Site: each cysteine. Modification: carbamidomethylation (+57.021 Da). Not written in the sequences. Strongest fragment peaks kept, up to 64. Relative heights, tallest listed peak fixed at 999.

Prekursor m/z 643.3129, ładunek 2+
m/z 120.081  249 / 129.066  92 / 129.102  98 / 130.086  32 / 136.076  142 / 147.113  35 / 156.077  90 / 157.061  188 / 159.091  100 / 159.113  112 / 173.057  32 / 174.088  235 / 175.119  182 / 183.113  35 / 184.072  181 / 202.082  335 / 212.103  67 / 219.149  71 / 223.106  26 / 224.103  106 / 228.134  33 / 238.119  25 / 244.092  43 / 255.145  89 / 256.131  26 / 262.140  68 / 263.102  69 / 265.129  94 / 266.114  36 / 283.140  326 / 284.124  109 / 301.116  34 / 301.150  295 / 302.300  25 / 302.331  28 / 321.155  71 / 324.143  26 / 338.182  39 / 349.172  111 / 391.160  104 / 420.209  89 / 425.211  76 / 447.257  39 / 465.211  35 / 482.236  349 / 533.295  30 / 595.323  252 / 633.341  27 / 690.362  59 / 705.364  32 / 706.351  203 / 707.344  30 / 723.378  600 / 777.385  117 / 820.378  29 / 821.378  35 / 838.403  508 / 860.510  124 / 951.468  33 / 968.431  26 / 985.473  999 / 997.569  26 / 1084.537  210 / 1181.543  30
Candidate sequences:
- NSVFDQLGSYR 99%
Mods: none | Calculated monoisotopic mass: 1284.6099 Da | Matched intensity: 71% | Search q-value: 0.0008 | Organism: Mus musculus | Precursor neutral mass: 1284.611 Da | Cleavage: one end was not made by the enzyme | Residues whose order the peaks leave open: N1-S2
Assigned peaks: 120.081: immonium F, 136.076: immonium Y, 174.088: a2, 175.119: y1, 184.072: b2-H2O, 202.082: b2, 244.092: internal DQ, 263.102: internal FD, 283.140: b3-H2O, 284.124: b3-NH3, 301.150: b3, 321.155: y2-NH3, 338.182: y2, 391.160: internal FDQ, 425.211: y3, 465.211: y4-NH3, 482.236: y4, 595.323: y5, 705.364: y6-H2O, 706.351: y6-NH3, 723.378: y6, 821.378: y7-NH3, 838.403: y7, 985.473: y8, 1084.537: y9

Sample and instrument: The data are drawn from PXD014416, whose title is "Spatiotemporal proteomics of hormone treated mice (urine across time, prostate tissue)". The sample was obtained from Mus musculus. The sample: material: urine; treatment: untreated (before hormone pellet); time: 0 weeks. The proteins had been digested by trypsin. Setup: Q Exactive, HCD.